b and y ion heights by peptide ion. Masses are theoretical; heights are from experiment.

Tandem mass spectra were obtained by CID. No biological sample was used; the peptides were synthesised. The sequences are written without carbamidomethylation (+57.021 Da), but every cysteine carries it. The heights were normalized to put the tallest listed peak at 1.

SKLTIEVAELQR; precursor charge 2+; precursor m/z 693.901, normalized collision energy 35
<pre>
[216.1343, 0.09] = b2,
[303.1775, 0.05] = y2,
[329.2183, 0.14] = b3,
[416.2616, 0.17] = y3,
[430.2660, 0.13] = b4,
[543.3501, 0.34] = b5,
[545.3042, 0.33] = y4,
[586.3377, 0.01] = y10++,
[616.3413, 0.52] = y5,
[650.3852, 0.04] = y11++,
[672.3926, 0.17] = b6,
[715.4097, 0.42] = y6,
[771.4611, 0.23] = b7,
[842.4982, 0.22] = b8,
[844.4523, 1.00] = y7,
[957.5364, 0.46] = y8,
[971.5408, 0.15] = b9,
[1058.5841, 0.75] = y9,
[1084.6249, 0.09] = b10,
[1171.6681, 0.58] = y10,
[1212.6835, 0.08] = b11
</pre>

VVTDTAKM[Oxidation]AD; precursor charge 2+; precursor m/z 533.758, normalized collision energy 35
<pre>
[199.1441, 0.19] = b2,
[205.0819, 0.04] = y2,
[300.1918, 0.06] = b3,
[352.1173, 0.03] = y3,
[384.1656, 0.02] = y7++,
[415.2187, 0.07] = b4,
[431.7206, 0.37] = b8++,
[434.6895, 0.15] = y8++,
[467.2391, 1.00] = b9++,
[480.2122, 0.19] = y4,
[484.2237, 0.04] = y9++,
[516.2664, 0.30] = b5,
[551.2494, 0.15] = y5,
[587.3035, 0.12] = b6,
[652.2971, 0.13] = y6,
[715.3985, 0.09] = b7,
[767.3240, 0.15] = y7,
[862.4339, 0.15] = b8,
[868.3717, 0.97] = y8,
[933.4710, 0.07] = b9
</pre>

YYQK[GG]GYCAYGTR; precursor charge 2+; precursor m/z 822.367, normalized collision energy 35
<pre>
[276.1666, 0.01] = y2,
[327.1339, 0.04] = b2,
[333.1881, 0.17] = y3,
[455.1925, 0.08] = b3,
[496.2514, 0.19] = y4,
[567.2885, 0.18] = y5,
[574.7451, 0.03] = b8++,
[595.2746, 0.05] = y9++,
[659.3038, 0.21] = y10++,
[697.3304, 0.31] = b4,
[727.3192, 0.37] = y6,
[740.8355, 0.12] = y11++,
[754.3519, 0.08] = b5,
[890.3825, 0.18] = y7,
[917.4152, 0.15] = b6,
[947.4040, 1.00] = y8,
[1077.4458, 0.08] = b7,
[1148.4829, 0.11] = b8,
[1189.5419, 0.36] = y9,
[1311.5463, 0.18] = b9,
[1317.6005, 0.07] = y10,
[1368.5677, 0.02] = b10,
[1469.6155, 0.04] = b11
</pre>